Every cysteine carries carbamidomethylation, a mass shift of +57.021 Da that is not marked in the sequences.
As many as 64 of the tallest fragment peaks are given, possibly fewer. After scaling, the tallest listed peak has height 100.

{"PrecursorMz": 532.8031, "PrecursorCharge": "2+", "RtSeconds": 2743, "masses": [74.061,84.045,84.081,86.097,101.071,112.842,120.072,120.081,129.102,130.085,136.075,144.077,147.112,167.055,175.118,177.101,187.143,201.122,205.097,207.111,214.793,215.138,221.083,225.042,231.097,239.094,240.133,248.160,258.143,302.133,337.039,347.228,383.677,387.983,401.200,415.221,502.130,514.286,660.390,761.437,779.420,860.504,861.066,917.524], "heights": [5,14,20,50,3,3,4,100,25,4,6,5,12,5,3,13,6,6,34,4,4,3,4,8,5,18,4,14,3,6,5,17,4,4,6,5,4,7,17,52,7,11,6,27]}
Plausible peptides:
1) FGVTEAIVTK [99%]
Theoretical neutral mass: 1063.5914 Da
Error: +0.3 ppm
Intensity explained: 79%
Bonds covered: 7 of 9
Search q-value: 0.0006
Assignments:
120.081,immonium F
761.437,y7
86.097,immonium L/I
205.097,b2
917.524,y9
129.102,y1-H2O
84.081,immonium K-NH3
347.228,y3
660.390,y6
84.045,immonium E-H2O
248.160,y2
177.101,a2
147.112,y1
860.504,y8
401.200,internal-VTEA
302.133,internal-TEA
201.122,internal-VT
74.061,immonium T
231.097,internal-TE
240.133,internal-GVT-H2O
130.085,y1-NH3
258.143,internal-GVT

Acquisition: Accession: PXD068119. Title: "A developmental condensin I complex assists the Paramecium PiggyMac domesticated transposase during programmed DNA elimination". Derived from Paramecium tetraurelia. Proteins were proteolysed with trypsin. Mass spectrometer used: timsTOF Pro 2.